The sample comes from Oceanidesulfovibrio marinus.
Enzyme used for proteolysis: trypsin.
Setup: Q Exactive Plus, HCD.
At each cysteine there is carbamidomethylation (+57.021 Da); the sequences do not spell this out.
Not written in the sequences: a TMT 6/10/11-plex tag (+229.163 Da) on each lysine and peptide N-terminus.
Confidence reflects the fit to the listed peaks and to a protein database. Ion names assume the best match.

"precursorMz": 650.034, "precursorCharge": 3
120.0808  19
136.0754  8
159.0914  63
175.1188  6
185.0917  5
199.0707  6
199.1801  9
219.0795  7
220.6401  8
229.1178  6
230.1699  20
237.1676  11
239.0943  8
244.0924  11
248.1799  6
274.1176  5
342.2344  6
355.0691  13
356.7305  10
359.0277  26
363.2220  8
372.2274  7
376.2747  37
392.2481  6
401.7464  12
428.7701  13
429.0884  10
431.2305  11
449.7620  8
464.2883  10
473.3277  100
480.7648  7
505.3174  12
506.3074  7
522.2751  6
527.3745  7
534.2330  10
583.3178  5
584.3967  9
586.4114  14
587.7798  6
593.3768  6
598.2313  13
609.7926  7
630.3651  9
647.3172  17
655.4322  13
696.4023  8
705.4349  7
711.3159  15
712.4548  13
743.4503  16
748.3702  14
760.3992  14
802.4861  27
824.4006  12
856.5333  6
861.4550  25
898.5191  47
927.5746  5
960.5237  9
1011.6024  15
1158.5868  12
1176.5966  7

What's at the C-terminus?
R, arginine.

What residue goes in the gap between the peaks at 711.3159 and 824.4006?
The observed gap, 113.0847, agrees with the residue mass of leucine or isoleucine (L/I), 113.0841.

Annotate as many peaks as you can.
y1 +R at 175.1188; y4 +EM[+15.9949]M[+15.9949] at 598.2313; y5 +L at 711.3159; y6 +I at 824.4006; b3 +ILA at 527.3745; b4 +G at 584.3967; b5 +A at 655.4322; b6 +G at 712.4548; b8 +AD at 898.5191; b9 +L at 1011.6024; y4-CH4SO at 534.2330; y5-CH4SO at 647.3172; y6-CH4SO at 760.3992; whole tag at 230.1699

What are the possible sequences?
ILAGAGADLLILEM[+15.9949]M[+15.9949]R - 99%
Likely interfering peptide: EYPELVESWLPK, 3+, precursor 650.03. Ions: y1 at 376.2747; y2 at 473.3277; b2 at 522.2751; y3 at 586.4114; b4 at 748.3702; b5 at 861.4550; b6 at 960.5237; b8 at 1176.5966